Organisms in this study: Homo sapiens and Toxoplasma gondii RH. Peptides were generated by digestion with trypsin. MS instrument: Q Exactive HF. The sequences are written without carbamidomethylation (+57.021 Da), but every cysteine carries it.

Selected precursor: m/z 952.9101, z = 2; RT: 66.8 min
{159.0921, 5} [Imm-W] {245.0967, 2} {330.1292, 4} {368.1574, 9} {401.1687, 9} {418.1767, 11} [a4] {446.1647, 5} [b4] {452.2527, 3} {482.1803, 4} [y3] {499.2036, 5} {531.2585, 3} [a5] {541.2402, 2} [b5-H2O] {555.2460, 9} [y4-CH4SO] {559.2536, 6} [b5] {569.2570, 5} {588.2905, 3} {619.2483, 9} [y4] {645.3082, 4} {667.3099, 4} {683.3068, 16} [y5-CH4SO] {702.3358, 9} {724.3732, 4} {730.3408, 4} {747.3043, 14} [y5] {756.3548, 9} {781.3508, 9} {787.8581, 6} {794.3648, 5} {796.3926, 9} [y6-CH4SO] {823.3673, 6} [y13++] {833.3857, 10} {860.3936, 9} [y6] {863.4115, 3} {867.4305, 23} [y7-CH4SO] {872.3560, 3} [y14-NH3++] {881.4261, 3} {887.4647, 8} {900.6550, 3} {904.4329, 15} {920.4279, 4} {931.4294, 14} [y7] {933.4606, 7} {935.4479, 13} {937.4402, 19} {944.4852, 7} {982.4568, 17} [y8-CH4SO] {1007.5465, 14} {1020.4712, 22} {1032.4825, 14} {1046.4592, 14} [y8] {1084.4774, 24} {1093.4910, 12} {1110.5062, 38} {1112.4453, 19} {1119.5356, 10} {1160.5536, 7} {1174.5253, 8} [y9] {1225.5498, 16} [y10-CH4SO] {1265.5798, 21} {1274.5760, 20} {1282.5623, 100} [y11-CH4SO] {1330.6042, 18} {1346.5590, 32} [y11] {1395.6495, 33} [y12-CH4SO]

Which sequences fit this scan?
GSDWLGDQDAIQHM[Oxidation]CR
Conf.: 99%
Probable second peptide in the scan: DDTPM[Oxidation]FVM[Oxidation]GVNNDQYK [z=2] - y5 667.3099, y6 781.3508, y8 937.4402, y9 1084.4774